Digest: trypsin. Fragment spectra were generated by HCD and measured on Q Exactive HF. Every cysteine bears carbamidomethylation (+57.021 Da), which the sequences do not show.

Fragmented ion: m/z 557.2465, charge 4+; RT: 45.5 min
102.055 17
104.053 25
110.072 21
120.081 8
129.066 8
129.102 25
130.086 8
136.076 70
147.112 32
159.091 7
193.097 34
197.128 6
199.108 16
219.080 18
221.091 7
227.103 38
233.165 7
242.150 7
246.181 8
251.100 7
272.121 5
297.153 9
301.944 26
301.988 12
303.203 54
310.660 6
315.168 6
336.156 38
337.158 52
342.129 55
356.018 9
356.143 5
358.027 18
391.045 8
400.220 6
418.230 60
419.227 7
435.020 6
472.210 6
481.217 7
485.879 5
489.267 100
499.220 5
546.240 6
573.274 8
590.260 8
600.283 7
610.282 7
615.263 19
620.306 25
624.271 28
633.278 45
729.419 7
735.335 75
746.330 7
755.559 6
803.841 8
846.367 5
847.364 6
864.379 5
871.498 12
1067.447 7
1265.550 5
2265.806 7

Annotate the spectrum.
102.055 → imm. E
104.053 → imm. M
110.072 → imm. H
129.102 → y1-H2O
130.086 → y1-NH3
136.076 → imm. Y
147.112 → y1
193.097 → a2
199.108 → internal-PE-CO
221.091 → b2
227.103 → internal-PE
246.181 → y2
251.100 → internal-YS
303.203 → y3
310.660 → y6++
342.129 → internal-PED
356.143 → internal-PEE
400.220 → y4-H2O
418.230 → y4
472.210 → y9-H2O++
481.217 → y9++
489.267 → y5
546.240 → b9++
573.274 → b5
620.306 → y6
624.271 → b11-H2O++
633.278 → b11++
735.335 → y7
746.330 → b13++
803.841 → b14++
846.367 → y8-H2O
847.364 → y8-NH3
864.379 → y8
1265.550 → b11

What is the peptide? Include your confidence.
- GYSHKPEEYSSPEDMAN[Deamidated]GVK - 99%

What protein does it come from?
Ureidoglycolate hydrolase (UAH, Q8VXY9), residues 445 to 464 (other genes whose proteins hold it: 3).

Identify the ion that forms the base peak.
The peak at m/z 489.267 is the ion y5, which here means the last 5 residues (ANGVK), charge 1+.

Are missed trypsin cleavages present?
The peptide contains none.

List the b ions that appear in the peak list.
b2, b5, b9, b11, b13 and b14.